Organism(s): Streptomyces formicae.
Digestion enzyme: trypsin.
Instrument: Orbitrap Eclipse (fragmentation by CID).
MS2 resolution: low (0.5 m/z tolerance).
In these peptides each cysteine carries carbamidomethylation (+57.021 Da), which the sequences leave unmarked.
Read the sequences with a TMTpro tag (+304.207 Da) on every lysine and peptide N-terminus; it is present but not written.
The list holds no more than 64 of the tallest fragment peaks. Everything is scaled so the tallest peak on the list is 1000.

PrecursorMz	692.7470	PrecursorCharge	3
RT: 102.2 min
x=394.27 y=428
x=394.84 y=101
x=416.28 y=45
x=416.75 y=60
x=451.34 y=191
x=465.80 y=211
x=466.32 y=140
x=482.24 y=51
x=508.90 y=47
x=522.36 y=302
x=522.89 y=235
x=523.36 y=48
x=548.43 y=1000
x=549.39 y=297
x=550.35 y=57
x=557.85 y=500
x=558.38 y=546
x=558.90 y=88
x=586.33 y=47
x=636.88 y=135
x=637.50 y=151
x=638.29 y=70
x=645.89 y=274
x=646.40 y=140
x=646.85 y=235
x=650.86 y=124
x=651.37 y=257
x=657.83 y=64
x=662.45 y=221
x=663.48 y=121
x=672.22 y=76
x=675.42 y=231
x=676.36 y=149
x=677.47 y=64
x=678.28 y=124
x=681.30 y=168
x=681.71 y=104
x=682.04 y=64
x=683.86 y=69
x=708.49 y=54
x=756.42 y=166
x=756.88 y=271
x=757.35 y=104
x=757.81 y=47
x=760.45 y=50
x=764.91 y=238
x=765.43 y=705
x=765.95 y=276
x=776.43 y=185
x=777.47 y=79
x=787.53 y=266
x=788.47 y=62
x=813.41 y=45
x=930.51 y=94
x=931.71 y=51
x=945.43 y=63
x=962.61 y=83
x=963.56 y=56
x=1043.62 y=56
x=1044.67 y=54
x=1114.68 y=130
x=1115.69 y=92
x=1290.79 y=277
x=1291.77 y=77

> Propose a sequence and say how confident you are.
VAAVWVLAWNNPK
Conf.: secure, 99%
Alternative assignments: nothing close

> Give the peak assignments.
451.34 is y1; 465.80 is b6++; 522.36 is b7++; 548.43 is y2; 549.39 is y2 13C; 557.85 is b8++; 651.37 is b9++; 662.45 is y3; 663.48 is y3 13C; 765.43 is b11++; 765.95 is y10++; 776.43 is y4; 777.47 is y4 13C; 930.51 is b6; 962.61 is y5; 963.56 is y5 13C; 1043.62 is b7; 1114.68 is b8; 1115.69 is b8 13C

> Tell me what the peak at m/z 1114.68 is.
m/z 1114.68 is b8: the first 8 residues (VAAVWVLA), charge 1+.

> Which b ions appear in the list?
b6, b7, b8, b9 and b11.

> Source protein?
Acetone carboxylase (KY5_1726, A0A291Q5N7), residues 60 to 72.